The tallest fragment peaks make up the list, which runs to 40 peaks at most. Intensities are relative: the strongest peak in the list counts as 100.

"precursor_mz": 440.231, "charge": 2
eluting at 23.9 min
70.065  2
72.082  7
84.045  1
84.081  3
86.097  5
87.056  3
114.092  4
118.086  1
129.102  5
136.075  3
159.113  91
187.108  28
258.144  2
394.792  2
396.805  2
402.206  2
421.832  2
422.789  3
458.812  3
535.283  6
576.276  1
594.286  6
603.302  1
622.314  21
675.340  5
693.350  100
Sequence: SVASSRSSV
Probability correct: 0.98
Mods: none
Theoretical neutral mass: 878.4458 Da
Bond coverage: 5 of 8
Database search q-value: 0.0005
Organism: Homo sapiens
Order not fixed by the main ion series: S1-V2, S5-S7
Peak identities:
- y1, 118.086
- y5, 535.283
- y6, 622.314
- y7, 693.350
- b2, 187.108
- b3, 258.144
- b7, 675.340
- a2, 159.113
- int ASSR, 402.206
- immonium V, 72.082

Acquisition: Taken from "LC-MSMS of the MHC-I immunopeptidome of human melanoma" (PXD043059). Source organism: Homo sapiens. The spectra come from peptides that were not subjected to protease digestion. Instrument = orbitrap.